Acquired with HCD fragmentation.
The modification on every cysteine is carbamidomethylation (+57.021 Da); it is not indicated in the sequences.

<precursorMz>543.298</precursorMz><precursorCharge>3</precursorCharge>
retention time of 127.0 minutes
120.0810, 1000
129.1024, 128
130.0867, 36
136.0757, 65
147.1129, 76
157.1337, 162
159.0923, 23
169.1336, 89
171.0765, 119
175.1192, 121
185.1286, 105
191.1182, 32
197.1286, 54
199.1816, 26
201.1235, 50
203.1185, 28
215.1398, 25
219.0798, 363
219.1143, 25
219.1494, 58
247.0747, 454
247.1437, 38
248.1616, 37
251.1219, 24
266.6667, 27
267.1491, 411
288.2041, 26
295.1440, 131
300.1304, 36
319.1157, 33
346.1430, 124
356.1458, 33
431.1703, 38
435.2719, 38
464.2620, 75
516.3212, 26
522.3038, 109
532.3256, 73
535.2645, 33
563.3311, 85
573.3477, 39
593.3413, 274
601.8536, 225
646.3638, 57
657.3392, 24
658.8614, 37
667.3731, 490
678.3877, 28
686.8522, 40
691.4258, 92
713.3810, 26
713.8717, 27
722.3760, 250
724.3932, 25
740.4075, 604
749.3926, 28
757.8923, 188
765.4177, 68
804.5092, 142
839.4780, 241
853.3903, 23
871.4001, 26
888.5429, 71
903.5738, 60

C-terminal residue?
R (arginine).

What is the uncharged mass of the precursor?
M = (m/z − 1.00728) × 3 = 1626.872 Da.

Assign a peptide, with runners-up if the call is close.
1) FFMGNQVLKVFAAR | 0.99

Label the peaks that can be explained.
175.1192 y1 +R | 464.2620 y4 +FAA | 563.3311 y5 +V | 691.4258 y6 +K | 804.5092 y7 +L | 903.5738 y8 +V | 516.3212 y9 2+ +Q | 573.3477 y10 2+ +N | 601.8536 y11 2+ +G | 667.3731 y12 2+ +M | 295.1440 b2 +FF | 593.3413 y11-NH3 2+ | 658.8614 y12-NH3 2+ | 267.1491 a2 | 191.1182 internal FA-CO | 219.1143 internal FA | 219.1494 internal VF-CO | 247.1437 internal VF | 300.1304 internal GNQ | 431.1703 internal MGNQ | 120.0810 Imm-F

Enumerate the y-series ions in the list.
y1, y4, y5, y6, y7, y8, y9, y10, y11 and y12.

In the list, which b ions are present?
b2.

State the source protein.
X-ray repair cross-complementing protein 5 (XRCC5, P13010), residues 355 to 368.

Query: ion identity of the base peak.
The annotation at m/z 120.0810 is Imm-F, which stands for the immonium ion of phenylalanine.